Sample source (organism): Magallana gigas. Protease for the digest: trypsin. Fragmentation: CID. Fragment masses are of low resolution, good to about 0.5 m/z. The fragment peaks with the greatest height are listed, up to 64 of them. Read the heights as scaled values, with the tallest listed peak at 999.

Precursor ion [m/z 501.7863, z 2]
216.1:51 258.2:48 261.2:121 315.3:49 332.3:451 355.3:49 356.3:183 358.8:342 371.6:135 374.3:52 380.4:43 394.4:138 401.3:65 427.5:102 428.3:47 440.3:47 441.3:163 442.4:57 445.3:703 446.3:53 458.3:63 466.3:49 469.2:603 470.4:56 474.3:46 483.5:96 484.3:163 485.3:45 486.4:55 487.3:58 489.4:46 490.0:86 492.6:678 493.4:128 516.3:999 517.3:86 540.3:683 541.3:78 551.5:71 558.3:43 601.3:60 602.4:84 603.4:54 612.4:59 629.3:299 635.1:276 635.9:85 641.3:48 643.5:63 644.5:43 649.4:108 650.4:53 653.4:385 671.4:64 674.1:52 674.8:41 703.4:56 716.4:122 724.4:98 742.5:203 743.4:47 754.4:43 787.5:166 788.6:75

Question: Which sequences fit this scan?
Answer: EMLLALANK (99%)

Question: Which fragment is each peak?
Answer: 261.2 (y2 or b2), 332.3 (y3), 356.3 (b3-H2O), 374.3 (b3), 445.3 (y4), 446.3 (y4 13C), 469.2 (b4-H2O), 470.4 (b4-H2O 13C), 487.3 (b4), 492.6 (precursor-H2O++), 516.3 (y5), 517.3 (y5 13C), 540.3 (b5-H2O), 541.3 (b5-H2O 13C), 558.3 (b5), 612.4 (y6-NH3), 629.3 (y6), 653.4 (b6-H2O), 671.4 (b6), 724.4 (b7-H2O), 742.5 (y7 or b7)

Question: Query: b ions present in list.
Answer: b3, b4, b5 and b6.